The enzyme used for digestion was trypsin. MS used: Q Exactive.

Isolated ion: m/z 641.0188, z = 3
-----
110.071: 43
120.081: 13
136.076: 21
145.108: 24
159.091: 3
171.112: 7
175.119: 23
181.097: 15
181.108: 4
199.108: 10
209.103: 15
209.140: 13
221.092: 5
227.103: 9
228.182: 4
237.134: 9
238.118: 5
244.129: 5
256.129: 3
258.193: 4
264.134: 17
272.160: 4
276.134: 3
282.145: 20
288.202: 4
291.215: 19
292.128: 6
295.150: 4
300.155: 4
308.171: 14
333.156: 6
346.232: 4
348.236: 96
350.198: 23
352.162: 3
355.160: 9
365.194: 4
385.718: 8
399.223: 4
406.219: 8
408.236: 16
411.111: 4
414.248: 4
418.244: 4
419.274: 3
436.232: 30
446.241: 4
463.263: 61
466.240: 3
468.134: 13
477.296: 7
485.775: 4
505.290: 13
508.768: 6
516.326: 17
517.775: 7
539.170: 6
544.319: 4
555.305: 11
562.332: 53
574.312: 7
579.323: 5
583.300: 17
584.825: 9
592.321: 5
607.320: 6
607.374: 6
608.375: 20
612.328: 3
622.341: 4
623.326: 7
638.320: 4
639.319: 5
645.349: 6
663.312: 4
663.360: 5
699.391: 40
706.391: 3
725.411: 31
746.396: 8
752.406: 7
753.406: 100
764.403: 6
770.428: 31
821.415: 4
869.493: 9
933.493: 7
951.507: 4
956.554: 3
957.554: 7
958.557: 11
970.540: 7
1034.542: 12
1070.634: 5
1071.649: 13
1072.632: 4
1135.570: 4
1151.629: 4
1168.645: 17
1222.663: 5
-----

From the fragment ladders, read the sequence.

The precursor at m/z 641.0188 with charge 3+ has a neutral mass of 1920.035 Da.

y series read C-terminus first; origin at water plus a proton (19.018):
y1 291.215: +272.197 = K(+144.10)
y2 348.236: +57.021 = G
y3 463.263: +115.027 = D
y4 562.332: +99.069 = V
y5 699.391: +137.059 = H
y6 770.428: +71.037 = A
y7 869.493: +99.065 = V
y8 970.540: +101.047 = T
y10 1168.645: +198.105 = a mass that would fit P + T
MH+ minus the last y ion: 752.40 = a gap, left open

In the b series, reading runs from the N-terminus and begins at a proton (1.007):
b1 308.171: +307.164 = Y with the terminal +144.10
b2 365.194: +57.023 = G
b3 436.232: +71.038 = A
b4 583.300: +147.068 = F
b6 753.406: +170.106 = a mass that would fit A + V, or G + L/I
b8 951.507: +198.101 = a mass that would fit P + T
b10 1151.629: +200.122 = a mass that would fit L/I + S, or T + V
b11 1222.663: +71.034 = A

That gives (itraq4)-YGAF[170.106][198.101]TVAHVDGK(itraq4); these steps do not settle the rest.

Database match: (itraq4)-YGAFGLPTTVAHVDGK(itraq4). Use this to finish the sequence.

Gap 170.106 -> GL (170.106)
Gap 198.101 -> PT (198.100)
Peptide mass: 1920.035 Da (calculated).

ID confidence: 99%
Matched peaks: 110.07 -> imm. H, 120.08 -> imm. F, 136.08 -> imm. Y, 145.11 -> tag ion, 171.11 -> int GL, 181.10 -> int PT-H2O, 181.11 -> int AH-CO, 199.11 -> int PT, 209.10 -> int AH, 209.14 -> int HV-CO, 237.13 -> int HV, 272.16 -> int TVA, 276.13 -> int GAF, 282.15 -> int PTT-H2O, 291.22 -> y1, 300.16 -> int PTT, 308.17 -> b1, 333.16 -> int GAFG, 348.24 -> y2, 350.20 -> y5^2, 352.16 -> int HVD, 365.19 -> b2, 385.72 -> y6^2, 399.22 -> int PTTV, 408.24 -> a3, 436.23 -> b3, 446.24 -> y3-NH3, 463.26 -> y3, 485.78 -> y8^2, 544.32 -> y4-H2O, 555.31 -> a4, 562.33 -> y4, 583.30 -> b4, 584.83 -> y10^2, 607.32 -> int PTTVAH, 699.39 -> y5, 725.41 -> a6, 753.41 -> b6, 770.43 -> y6, 869.49 -> y7, 933.49 -> b8-H2O, 951.51 -> b8, 970.54 -> y8, 1034.54 -> b9-H2O, 1151.63 -> b10, 1168.65 -> y10, 1222.66 -> b11